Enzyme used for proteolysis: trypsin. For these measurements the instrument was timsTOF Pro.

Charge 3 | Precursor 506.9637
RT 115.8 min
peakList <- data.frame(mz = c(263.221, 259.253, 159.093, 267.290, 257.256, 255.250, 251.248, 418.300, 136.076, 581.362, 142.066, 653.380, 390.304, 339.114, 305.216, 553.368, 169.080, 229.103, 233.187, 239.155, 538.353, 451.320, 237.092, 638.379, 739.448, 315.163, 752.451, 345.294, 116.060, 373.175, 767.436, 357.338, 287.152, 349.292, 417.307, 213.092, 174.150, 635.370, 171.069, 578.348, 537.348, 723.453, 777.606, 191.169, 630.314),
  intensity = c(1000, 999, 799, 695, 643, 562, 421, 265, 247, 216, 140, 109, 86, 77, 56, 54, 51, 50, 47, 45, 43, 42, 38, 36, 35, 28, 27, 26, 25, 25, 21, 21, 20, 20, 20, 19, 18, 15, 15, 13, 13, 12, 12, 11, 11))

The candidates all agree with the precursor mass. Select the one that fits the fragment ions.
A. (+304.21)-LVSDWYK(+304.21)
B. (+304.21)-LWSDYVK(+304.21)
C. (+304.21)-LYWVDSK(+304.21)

C, (+304.21)-LYWVDSK(+304.21). Compare the matched b and y ions: 2 for A, 2 for B and 7 for C.

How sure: 99%
Peak labels: [(159.093, "immonium W"), (418.300, "b1"), (136.076, "immonium Y"), (581.362, "b2"), (653.380, "y3"), (390.304, "a1"), (305.216, "intact tag"), (553.368, "a2"), (538.353, "y2"), (451.320, "y1"), (739.448, "a3"), (752.451, "y4"), (767.436, "b3"), (635.370, "y3-H2O")]